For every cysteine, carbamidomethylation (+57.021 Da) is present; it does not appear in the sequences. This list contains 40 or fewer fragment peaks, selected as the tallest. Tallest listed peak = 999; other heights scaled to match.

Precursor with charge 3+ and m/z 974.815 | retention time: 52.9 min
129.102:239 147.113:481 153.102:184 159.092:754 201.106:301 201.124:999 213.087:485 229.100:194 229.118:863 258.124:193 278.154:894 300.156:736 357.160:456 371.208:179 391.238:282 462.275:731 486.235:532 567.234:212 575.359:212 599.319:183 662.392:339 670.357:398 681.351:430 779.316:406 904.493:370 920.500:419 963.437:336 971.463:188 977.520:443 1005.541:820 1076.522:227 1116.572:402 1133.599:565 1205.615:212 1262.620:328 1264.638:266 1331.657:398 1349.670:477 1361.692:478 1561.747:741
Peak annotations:
147.113  y1
278.154  y2
391.238  y3
462.275  y4
575.359  y5
662.392  y6
904.493  y8
1005.541  y9
1133.599  y10
1264.638  y11
1361.692  y12
681.351  y12++
229.118  b2
300.156  b3
486.235  b4
599.319  b5
670.357  b6
920.500  b8
977.520  b9
1205.615  b11
1349.670  b13
1561.747  b15
129.102  y1-H2O
1116.572  y10-NH3
1331.657  b13-H2O
201.124  a2
201.106  internal PM-CO
213.087  internal PD
229.100  internal PM
258.124  internal AW
357.160  internal PMQ
371.208  internal LAW
159.092  imm W
Call: DLAWIALHGPMGSPDPMQTNQSIAIMK
How sure: 99%
PTMs: none | Calculated monoisotopic mass: 2921.4238 Da | Bond coverage: 20 of 26 | Residues whose order the peaks leave open: D1-L2, L7-H8, P10-M11, G12-S13, P14-D15, N20-Q21

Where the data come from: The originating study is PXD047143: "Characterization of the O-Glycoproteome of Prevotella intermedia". In terms of species, the sample is from Prevotella intermedia ATCC 25611 = DSM 20706. The sample: strain: ATCC 25611. The peptides come from proteins digested with trypsin. MS used: Orbitrap Fusion Lumos.